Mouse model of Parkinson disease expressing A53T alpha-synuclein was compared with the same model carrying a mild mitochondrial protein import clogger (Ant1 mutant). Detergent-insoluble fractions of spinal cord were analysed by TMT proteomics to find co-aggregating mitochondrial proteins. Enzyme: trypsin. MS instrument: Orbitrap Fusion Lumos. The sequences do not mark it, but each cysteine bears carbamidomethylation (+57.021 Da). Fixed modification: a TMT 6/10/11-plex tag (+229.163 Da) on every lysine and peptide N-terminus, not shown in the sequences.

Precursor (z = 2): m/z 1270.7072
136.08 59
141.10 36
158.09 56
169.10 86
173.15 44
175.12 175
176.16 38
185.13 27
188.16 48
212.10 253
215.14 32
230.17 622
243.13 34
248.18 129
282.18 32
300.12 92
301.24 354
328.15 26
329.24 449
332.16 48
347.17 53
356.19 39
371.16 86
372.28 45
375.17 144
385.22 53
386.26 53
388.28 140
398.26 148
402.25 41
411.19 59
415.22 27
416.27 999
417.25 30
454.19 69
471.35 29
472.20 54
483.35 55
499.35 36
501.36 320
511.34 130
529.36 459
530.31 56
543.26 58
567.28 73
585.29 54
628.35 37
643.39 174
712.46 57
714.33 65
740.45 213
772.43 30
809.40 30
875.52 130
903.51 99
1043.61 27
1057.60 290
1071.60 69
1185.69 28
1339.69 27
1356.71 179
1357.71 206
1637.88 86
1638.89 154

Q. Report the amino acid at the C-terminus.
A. Arginine [R].

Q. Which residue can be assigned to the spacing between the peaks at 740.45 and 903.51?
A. Between the peaks lies a gap of 163.06, matching tyrosine (Y), for which the residue mass is 163.06.

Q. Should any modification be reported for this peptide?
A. No reportable modification.

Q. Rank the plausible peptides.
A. VSLPNYPAIPSDATLEIQNLR
Certainty: 99%

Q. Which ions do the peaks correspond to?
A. 175.12 -> y1 | 402.25 -> y3 | 530.31 -> y4 | 643.39 -> y5 | 772.43 -> y6 | 1057.60 -> y9 | 1356.71 -> y12 | 1637.88 -> y15 | 329.24 -> b1 | 416.27 -> b2 | 529.36 -> b3 | 740.45 -> b5 | 903.51 -> b6 | 1071.60 -> b8 | 158.09 -> y1-NH3 | 385.22 -> y3-NH3 | 1339.69 -> y12-NH3 | 398.26 -> b2-H2O | 511.34 -> b3-H2O | 301.24 -> a1 | 388.28 -> a2 | 501.36 -> a3 | 712.46 -> a5 | 875.52 -> a6 | 1043.61 -> a8 | 141.10 -> int(PA-CO) | 169.10 -> int(PA) | 185.13 -> int(AI) | 212.10 -> int(PN) | 215.14 -> int(TL) | 243.13 -> int(LE) | 282.18 -> int(PAI) | 300.12 -> int(PSD) | 332.16 -> int(YPA) | 356.19 -> int(IQN) | 371.16 -> int(PSDA) | 375.17 -> int(PNY) | 415.22 -> int(ATLE) | 472.20 -> int(PSDAT) | 543.26 -> int(PNYPA) | 585.29 -> int(PSDATL) | 136.08 -> imm Y | 230.17 -> intact tag | 1357.71 -> y12+i | 1638.89 -> y15+i

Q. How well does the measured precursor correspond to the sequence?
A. Error in ppm: +5.9 (calculated m/z 1270.6997).

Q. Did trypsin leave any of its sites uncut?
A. None.

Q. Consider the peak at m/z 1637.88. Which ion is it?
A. The peak at m/z 1637.88 is assigned to y15, which represents the last 15 residues (PAIPSDATLEIQNLR), charge 1+.